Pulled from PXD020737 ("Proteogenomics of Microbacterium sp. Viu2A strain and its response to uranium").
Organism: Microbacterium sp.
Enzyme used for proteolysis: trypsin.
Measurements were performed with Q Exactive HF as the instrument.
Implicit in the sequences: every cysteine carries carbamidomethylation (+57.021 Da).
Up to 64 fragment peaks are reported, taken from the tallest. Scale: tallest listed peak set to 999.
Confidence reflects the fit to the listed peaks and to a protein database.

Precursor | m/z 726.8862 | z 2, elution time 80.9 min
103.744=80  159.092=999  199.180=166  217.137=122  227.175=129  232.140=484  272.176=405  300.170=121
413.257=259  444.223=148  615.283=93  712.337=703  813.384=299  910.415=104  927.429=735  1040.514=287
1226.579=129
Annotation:
  232.140 y2 +GR
  444.223 y4 +PD
  615.283 y6 +GN
  712.337 y7 +P
  813.384 y8 +T
  927.429 y9 +N
  1040.514 y10 +I
  1226.579 y11 +W
  227.175 b2 +LI
  413.257 b3 +W
  199.180 a2
  272.176 internal IW-CO
  300.170 internal IW
  159.092 imm W
Match: LIWINTPGNPDGR, confident
Monoisotopic mass: 1451.7521 Da; Precursor mass error: +3.9 ppm; Bond coverage: 8 of 12; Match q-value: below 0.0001; Stretches of unproven order: G8-N9, P10-D11, G12-R13